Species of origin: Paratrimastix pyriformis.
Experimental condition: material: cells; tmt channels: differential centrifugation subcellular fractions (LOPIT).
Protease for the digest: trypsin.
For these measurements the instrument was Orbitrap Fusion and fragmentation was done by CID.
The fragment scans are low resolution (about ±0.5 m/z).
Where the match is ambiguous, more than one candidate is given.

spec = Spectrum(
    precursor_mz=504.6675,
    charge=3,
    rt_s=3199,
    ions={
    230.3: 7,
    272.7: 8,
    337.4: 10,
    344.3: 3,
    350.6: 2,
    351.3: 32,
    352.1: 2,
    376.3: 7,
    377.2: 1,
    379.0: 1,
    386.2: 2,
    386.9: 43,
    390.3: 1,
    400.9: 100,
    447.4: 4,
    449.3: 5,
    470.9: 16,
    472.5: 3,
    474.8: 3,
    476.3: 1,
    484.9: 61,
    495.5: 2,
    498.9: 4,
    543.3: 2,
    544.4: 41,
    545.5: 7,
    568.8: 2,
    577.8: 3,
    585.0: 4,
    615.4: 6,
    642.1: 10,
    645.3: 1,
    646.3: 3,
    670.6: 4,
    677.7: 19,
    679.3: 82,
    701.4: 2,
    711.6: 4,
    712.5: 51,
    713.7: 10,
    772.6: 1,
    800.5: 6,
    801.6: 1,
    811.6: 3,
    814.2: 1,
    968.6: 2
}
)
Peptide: (+229.16)-NK(+229.16)VPAPAK(+229.16)
P(correct): 99%
Also possible: none
Calculated mass: 1510.9804 Da
Precursor error: +0.2 ppm
Explained intensity: 59%
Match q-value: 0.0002
Protein's organism: Paratrimastix pyriformis
Residues the ladder does not order: none
Peak identities: y3^2+ = 272.7, b1 = 344.3, b2^2+ = 351.3, y1 = 376.3, y1 isotope = 377.2, b3^2+ = 400.9, y2 = 447.4, b4^2+ = 449.3, b5^2+ = 484.9, y3 = 544.4, y3 isotope = 545.5, y7^2+ = 585.0, y4 = 615.4, y5 = 712.5, b3 = 800.5, b3 isotope = 801.6, y6 = 811.6, b5 = 968.6